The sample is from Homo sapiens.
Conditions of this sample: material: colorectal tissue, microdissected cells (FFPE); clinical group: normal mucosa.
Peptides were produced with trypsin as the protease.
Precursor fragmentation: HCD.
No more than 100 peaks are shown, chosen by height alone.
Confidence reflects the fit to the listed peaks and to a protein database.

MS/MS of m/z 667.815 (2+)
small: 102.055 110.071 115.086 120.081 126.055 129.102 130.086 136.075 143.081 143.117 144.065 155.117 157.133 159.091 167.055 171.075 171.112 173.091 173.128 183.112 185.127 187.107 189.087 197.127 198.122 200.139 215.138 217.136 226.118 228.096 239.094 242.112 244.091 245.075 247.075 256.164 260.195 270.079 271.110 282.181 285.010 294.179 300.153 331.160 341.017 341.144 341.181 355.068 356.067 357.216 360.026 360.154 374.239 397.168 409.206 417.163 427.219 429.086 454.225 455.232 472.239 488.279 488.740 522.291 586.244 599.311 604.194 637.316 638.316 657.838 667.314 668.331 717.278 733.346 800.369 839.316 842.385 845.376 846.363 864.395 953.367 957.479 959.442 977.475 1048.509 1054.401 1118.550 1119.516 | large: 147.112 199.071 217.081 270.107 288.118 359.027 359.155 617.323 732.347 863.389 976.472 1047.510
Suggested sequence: DTAALMDENNLK
Probability correct: 99%
Mods: none
Molecular formula: C54H91N15O22S
Monoisotopic mass: 1333.6184 Da
Backbone bonds with an ion: 10 of 11
Source protein: Nostrin (NOSTRIN, Q8IVI9)
Position in protein: 344-355
Organism: Homo sapiens
Order taken from the database: D1-T2
Interpreted peaks: E immonium (102.06); internal AA-28 (115.09); y1-18 (129.10); y1-17 (130.09); internal AA (143.08); y1 (147.11); internal AL-28 (157.13); internal TA (173.09); internal AL (185.13); a2 (189.09); b2-18 (199.07); b2 (217.08); internal EN (244.09); internal DE (245.08); internal MD (247.08); internal AAL (256.16); y2 (260.20); b3-18 (270.11); b3-18 iso1 (271.11); b3 (288.12); a4 (331.16); b4-18 (341.14); y3-17 (357.22); b4 (359.16); internal LMD (360.15); y3 (374.24); b5-18 (454.23); b5 (472.24); y4 (488.28); y8^2 (488.74); y5-18 (599.31); y5 (617.32); y6 (732.35); y6 iso1 (733.35); y7-18 (845.38); y7-17 (846.36); y7 (863.39); y7 iso1 (864.40); y8-17 (959.44); y8 (976.47); y8 iso1 (977.48); y9 (1047.51); y9 iso1 (1048.51); y10 (1118.55)